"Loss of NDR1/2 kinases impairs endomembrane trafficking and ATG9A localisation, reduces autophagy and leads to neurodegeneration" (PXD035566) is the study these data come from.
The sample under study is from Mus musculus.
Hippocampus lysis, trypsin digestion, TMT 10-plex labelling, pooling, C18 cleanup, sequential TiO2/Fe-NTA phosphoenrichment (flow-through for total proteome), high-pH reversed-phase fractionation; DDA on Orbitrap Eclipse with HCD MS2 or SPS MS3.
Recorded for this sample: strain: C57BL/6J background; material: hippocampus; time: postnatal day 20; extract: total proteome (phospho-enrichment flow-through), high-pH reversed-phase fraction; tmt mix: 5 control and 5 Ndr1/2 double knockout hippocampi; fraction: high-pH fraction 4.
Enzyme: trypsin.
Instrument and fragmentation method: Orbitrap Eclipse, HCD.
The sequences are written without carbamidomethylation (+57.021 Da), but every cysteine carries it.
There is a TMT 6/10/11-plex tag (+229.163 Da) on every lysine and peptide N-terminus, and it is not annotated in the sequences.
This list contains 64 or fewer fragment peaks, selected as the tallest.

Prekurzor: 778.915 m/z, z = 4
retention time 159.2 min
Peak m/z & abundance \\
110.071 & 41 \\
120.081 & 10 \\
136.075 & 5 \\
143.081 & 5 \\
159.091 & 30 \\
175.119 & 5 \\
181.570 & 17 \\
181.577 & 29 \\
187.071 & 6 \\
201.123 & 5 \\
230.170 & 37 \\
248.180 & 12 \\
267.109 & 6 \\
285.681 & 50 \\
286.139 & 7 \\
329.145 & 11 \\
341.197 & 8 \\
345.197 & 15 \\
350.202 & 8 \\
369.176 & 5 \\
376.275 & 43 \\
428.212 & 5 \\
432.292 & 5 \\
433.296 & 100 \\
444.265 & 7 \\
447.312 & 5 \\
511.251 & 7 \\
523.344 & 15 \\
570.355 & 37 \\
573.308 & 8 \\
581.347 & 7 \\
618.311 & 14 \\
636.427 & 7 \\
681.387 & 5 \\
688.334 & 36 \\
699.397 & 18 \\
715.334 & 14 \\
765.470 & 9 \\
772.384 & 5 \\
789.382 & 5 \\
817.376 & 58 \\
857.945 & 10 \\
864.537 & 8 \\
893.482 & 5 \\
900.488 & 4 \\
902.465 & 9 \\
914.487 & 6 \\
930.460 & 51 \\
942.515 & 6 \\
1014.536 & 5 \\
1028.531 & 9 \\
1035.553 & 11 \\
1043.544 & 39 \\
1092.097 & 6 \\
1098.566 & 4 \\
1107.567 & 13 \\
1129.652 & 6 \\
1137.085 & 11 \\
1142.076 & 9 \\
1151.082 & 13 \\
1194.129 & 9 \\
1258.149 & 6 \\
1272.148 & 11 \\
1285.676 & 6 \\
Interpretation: DVEDEILWVTERLPMASSLEHGK, very high, 99%
Chemical formula: C132[13C]8H224N32[15N]2O43S
Matched intensity: 73%
Bond coverage: 17 of 22
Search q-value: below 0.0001
Organism: Mus musculus
Neutral mass: 3111.631 Da
Fragment ions: y2+ (433.296) | b5+ (817.376) | b6+ (930.460) | y3++ (285.681) | y1+ (376.275) | imm(H) (110.071) | b7+ (1043.544) | y3+ (570.355) | whole tag (230.170) | b4+ (688.334) | imm(W) (159.091) | y4+ (699.397) | b1+ (345.197) | b17++ (1107.567) | b18++ (1151.082) | y16++ (1035.553) | b20++ (1272.148) | b12++ (857.945) | b15++ (1028.531) | b18-H2O++ (1142.076) | a6+ (902.465) | y4++ (350.202) | y4-H2O++ (341.197) | b3+ (573.308) | b2+ (444.265) | y10+ (1285.676) | y15++ (942.515) | b13++ (914.487) | internal EH (267.109) | y17++ (1092.097) | a5+ (789.382) | y4-H2O+ (681.387) | internal VT (201.123) | b17-H2O++ (1098.566)